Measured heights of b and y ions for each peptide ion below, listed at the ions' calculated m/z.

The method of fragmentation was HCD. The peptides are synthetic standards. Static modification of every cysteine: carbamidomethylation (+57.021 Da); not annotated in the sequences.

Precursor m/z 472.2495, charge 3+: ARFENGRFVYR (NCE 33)
175.119 : 10000 y1;
228.146 : 900 b2;
338.182 : 2100 y2;
375.214 : 600 b3;
399.224 : 600 y6++;
416.215 : 2500 b7++;
437.251 : 2200 y3;
456.246 : 4099 y7++;
489.749 : 1600 b8++;
504.257 : 1899 b4;
520.767 : 1899 y8++;
539.283 : 2900 b9++;
584.319 : 3301 y4;
594.301 : 10000 y9++;
618.299 : 700 b5;
620.815 : 2300 b10++;
675.321 : 1000 b6

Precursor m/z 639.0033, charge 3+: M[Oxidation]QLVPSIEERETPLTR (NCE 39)
175.119 : 3601 y1;
276.101 : 4399 b2;
276.167 : 400 y2;
389.185 : 4199 b3;
436.751 : 1200 y7++;
486.303 : 1200 y4;
488.254 : 100 b4;
501.272 : 2000 y8++;
565.794 : 200 y9++;
587.351 : 1000 y5;
622.336 : 500 y10++;
665.852 : 1000 y11++;
714.378 : 10000 y12++;
716.394 : 900 y6;
763.912 : 3000 y13++;
820.454 : 2100 y14++;
884.484 : 300 y15++;
914.465 : 200 b8

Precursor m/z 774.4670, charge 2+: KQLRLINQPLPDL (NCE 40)
132.102 : 500 y1;
247.129 : 2100 y2;
257.161 : 300 b2;
344.182 : 10000 y3;
370.245 : 300 b3;
376.761 : 300 b6++;
433.782 : 1200 b7++;
497.811 : 2100 b8++;
526.346 : 1700 b4;
546.338 : 800 b9++;
639.430 : 800 b5;
752.514 : 1100 b6;
866.557 : 4299 b7;
994.616 : 3999 b8;
1091.668 : 900 b9;
1204.752 : 1500 b10

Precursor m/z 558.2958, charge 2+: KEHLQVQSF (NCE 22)
166.086 : 1500 y1;
253.118 : 6499 y2;
258.145 : 500 b2;
381.177 : 2600 y3;
395.204 : 1200 b3;
432.240 : 6499 b7++;
475.756 : 10000 b8++;
480.245 : 1400 y4;
508.288 : 2400 b4;
608.304 : 1500 y5;
636.346 : 2900 b5;
721.388 : 700 y6;
735.415 : 3999 b6;
858.447 : 800 y7;
863.473 : 7700 b7;
950.505 : 1000 b8

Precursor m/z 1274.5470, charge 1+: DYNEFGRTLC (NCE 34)
179.048 : 1100 y1;
279.098 : 1000 b2;
292.133 : 600 y2;
393.140 : 1600 b3;
522.183 : 3000 b4;
549.281 : 500 y4;
606.303 : 900 y5;
669.251 : 700 b5;
726.273 : 300 b6;
753.371 : 4399 y6;
882.374 : 3000 b7;
983.422 : 1200 b8;
996.457 : 600 y8;
1096.506 : 2200 b9;
1159.520 : 10000 y9

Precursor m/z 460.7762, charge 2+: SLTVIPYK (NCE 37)
147.113 : 1400 y1;
201.123 : 2800 b2;
302.171 : 300 b3;
310.176 : 2100 y2;
407.229 : 10000 y3;
520.313 : 1500 y4;
619.381 : 200 y5;
720.429 : 700 y6

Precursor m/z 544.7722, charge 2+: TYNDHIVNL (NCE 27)
132.102 : 3000 y1;
246.145 : 6201 y2;
265.118 : 3101 b2;
345.213 : 400 y3;
372.669 : 600 b6++;
422.203 : 700 b7++;
479.225 : 2100 b8++;
595.356 : 300 y5;
631.247 : 2500 b5;
710.383 : 700 y6;
744.331 : 5801 b6;
824.426 : 6201 y7;
843.400 : 10000 b7;
957.442 : 5000 b8;
987.489 : 700 y8

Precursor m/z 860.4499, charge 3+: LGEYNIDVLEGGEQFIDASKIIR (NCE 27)
171.113 : 926 b2;
175.119 : 370 y1;
288.203 : 370 y2;
300.155 : 1666 b3;
401.743 : 370 y7++;
463.219 : 741 b4;
531.819 : 555 y9++;
577.262 : 1111 b5;
595.848 : 370 y10++;
616.414 : 370 y5;
687.451 : 555 y6;
688.880 : 555 y12++;
690.346 : 1111 b6;
717.391 : 2593 y13++;
781.912 : 3147 y14++;
802.478 : 1111 y7;
805.373 : 926 b7;
838.454 : 5557 y15++;
887.989 : 2222 y16++;
904.441 : 741 b8;
915.562 : 741 y8;
945.502 : 10000 y17++;
1002.044 : 3333 y18++;
1059.066 : 4075 y19++;
1062.631 : 555 y9;
1140.597 : 2037 y20++;
1146.573 : 370 b21++;
1233.629 : 1111 y22++;
1433.775 : 555 y13

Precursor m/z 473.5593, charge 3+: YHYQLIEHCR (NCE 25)
175.119 : 300 y1;
236.608 : 1300 y3++;
296.629 : 300 b4++;
301.130 : 5898 b2;
335.150 : 1100 y2;
353.171 : 300 b5++;
357.671 : 700 y5++;
409.713 : 100 b6++;
414.213 : 600 y6++;
464.193 : 1000 b3;
472.209 : 3201 y3;
474.235 : 1500 b7++;
478.243 : 900 y7++;
542.764 : 400 b8++;
559.774 : 10000 y8++;
592.251 : 2000 b4;
601.251 : 6099 y4;
628.304 : 2200 y9++;
705.336 : 3601 b5;
714.335 : 1899 y5;
818.420 : 600 b6;
827.419 : 1700 y6;
947.462 : 300 b7;
955.478 : 200 y7